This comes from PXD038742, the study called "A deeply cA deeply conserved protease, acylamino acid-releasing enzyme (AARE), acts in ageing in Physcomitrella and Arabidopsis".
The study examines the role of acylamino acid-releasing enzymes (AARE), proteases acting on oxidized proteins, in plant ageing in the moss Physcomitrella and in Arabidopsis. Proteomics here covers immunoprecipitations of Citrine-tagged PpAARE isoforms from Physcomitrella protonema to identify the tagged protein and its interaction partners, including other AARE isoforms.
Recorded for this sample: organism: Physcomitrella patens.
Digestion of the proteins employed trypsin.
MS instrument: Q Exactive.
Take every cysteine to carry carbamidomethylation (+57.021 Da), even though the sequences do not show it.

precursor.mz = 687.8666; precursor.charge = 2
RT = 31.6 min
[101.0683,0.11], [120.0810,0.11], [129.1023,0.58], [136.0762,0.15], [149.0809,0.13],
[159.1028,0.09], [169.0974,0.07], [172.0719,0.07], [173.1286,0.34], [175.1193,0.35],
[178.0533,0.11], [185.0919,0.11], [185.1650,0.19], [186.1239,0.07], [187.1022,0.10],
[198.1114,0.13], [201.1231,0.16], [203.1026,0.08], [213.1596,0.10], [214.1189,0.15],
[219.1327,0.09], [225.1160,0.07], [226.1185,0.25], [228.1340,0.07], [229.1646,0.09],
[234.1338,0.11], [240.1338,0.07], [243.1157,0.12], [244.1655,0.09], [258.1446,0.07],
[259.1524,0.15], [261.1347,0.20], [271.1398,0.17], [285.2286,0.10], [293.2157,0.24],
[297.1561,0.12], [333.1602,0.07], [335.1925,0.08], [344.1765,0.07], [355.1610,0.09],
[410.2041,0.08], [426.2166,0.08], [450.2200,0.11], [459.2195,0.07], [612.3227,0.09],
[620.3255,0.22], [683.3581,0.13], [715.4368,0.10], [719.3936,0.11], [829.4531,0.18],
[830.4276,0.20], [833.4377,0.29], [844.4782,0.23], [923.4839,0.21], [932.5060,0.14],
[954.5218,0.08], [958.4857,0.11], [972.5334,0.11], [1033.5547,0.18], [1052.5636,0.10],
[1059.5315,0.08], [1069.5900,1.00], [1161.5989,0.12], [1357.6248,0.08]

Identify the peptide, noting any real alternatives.
VNGATVNVGIDTSK
Reliability: 99%

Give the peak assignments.
129.1023,y1-18
186.1239,a2
214.1189,b2
271.1398,b3
335.1925,y3
450.2200,y4
620.3255,y6
719.3936,y7
833.4377,y8
932.5060,y9
1033.5547,y10

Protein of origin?
KOW domain-containing protein (LOC112287319, A0A2K1JYK7, Physcomitrium patens), residues 89 to 102.

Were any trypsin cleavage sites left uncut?
No site was missed.

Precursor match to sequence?
Expected m/z 687.8648; deviation +2.6 ppm.

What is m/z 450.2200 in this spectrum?
Identity of m/z 450.2200: y4 - the last 4 residues (DTSK), charge 1+.